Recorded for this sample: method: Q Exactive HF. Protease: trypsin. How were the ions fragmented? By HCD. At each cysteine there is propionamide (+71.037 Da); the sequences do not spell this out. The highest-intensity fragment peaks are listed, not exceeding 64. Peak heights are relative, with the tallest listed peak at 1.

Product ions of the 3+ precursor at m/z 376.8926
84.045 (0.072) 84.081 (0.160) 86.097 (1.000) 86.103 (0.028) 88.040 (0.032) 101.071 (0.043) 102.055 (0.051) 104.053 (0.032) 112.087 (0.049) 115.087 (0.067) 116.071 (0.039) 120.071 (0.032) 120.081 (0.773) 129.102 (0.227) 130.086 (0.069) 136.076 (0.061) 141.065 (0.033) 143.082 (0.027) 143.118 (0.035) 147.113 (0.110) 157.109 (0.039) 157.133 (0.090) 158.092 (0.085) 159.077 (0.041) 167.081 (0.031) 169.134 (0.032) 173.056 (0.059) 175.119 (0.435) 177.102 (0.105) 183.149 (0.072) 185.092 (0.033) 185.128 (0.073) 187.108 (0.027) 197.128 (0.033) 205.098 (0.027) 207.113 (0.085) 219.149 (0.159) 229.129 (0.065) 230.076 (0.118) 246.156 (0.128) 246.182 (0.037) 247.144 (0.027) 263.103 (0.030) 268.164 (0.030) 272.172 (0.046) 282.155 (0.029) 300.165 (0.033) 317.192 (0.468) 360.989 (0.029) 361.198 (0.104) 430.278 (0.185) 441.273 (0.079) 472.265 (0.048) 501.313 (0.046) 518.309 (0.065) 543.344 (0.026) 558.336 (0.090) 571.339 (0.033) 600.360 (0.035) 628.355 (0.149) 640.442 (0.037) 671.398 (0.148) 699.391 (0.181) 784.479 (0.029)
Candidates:
1. GFRPLGALAAR 0.99
Cleavages seen: 8 of 10
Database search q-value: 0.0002
Residues whose order the peaks leave open: G1-F2, P4-L5
What each peak is:
Imm-L/I	86.097
Imm-F	120.081
y(3)+	317.192
y(1)+	175.119
y(4)+	430.278
b(7)+	699.391
b(6)+	628.355
a(7)+	671.398
y(2)+	246.156
a(2)+	177.102
b(3)+	361.198
AL-CO internal	157.133
y(6)+	558.336
y(1)-NH3+	158.092
AL internal	185.128
AA-CO internal	115.087
y(2)-NH3+	229.129
Imm-R-NH3	112.087
y(5)+	501.313
y(1)-H2O+	157.109
a(6)+	600.360
y(3)-NH3+	300.165
b(5)+	571.339
PLG internal	268.164
AA internal	143.082
b(2)+	205.098
a(5)+	543.344